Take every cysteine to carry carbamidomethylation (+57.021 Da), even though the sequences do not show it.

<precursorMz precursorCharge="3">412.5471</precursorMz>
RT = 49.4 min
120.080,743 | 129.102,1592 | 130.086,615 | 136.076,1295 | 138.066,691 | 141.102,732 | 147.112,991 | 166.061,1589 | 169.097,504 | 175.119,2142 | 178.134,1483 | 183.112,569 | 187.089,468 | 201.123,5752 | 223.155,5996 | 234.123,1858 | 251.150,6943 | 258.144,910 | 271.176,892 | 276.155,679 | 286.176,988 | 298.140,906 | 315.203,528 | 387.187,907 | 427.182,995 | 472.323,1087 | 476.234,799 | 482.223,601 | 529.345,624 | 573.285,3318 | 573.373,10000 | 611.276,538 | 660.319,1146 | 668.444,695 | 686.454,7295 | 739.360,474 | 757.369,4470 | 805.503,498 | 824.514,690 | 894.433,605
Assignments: y1 at 147.112 | y2 at 276.155 | y4 at 476.234 | y5 at 573.285 | y6 at 660.319 | y7 at 757.369 | y8 at 894.433 | y1-H2O at 129.102 | y1-NH3 at 130.086 | y2-H2O at 258.144 | y3-H2O at 387.187 | y7-H2O at 739.360 | a2 at 201.123 | int. PAE at 298.140 | int. PAEE at 427.182 | int. PSPAE at 482.223
Sequences that fit: {"DLLHPSPAEEK": "confident, 99%"}
Molecular formula: C54H86N14O19 | Monoisotopic mass: 1234.6194 Da | Mass error: +0.1 ppm | Explained intensity: 34% | Cleavages seen: 7 of 10 | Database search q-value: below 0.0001 | Protein match: 40S ribosomal protein S27 (g.7690, A0A1B6G7W1) | Residues: 35-45 | Precursor neutral mass: 1234.619 Da | Order taken from the database: D1-L3, A8-E9

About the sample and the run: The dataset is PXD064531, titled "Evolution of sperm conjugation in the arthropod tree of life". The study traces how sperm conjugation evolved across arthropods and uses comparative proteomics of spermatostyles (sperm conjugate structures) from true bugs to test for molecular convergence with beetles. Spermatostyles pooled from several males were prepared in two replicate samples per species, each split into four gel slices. Sample details: organism: Cuerna striata; material: spermatostyles (pooled from several males); extract: SDS-PAGE gel slice, in-gel tryptic digest; fraction: gel slice 4. Proteins were digested with trypsin. These spectra were measured on Orbitrap Fusion Lumos.